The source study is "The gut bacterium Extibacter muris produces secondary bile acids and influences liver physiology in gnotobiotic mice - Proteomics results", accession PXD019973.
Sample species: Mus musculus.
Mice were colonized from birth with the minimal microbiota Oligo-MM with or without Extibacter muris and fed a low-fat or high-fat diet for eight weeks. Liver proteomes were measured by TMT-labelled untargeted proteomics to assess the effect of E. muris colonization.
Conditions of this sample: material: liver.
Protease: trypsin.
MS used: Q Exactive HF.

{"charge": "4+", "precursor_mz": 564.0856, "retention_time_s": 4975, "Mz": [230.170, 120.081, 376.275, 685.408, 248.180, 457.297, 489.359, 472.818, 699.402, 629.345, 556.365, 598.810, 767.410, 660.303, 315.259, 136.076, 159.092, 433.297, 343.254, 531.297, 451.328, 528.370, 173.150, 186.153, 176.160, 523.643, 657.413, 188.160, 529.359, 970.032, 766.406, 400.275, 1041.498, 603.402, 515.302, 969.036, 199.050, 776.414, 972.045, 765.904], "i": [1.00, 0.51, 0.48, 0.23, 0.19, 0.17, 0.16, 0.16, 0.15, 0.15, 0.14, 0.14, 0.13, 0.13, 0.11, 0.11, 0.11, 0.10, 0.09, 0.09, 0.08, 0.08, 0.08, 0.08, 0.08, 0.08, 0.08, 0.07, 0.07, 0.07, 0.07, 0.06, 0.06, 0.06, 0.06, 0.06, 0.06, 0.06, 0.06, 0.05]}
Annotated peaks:
* 376.28 = y_1
* 472.82 = y_4^2
* 529.36 = y_5^2
* 523.64 = y_9^3
* 343.25 = b_1
* 400.28 = b_2
* 457.30 = b_3
* 556.37 = b_4
* 685.41 = b_5
* 315.26 = a_1
* 528.37 = a_4
* 657.41 = a_5
* 120.08 = immonium F
* 230.17 = cleaved tag
Proposed sequence: (+229.16)-LGGVEFNIDLPNK(+229.16)K(+229.16) + a sodium ion in place of a proton (+21.982 Da) (site open)
Confidence in the match: 0.90
Neutral mass: 2252.313 Da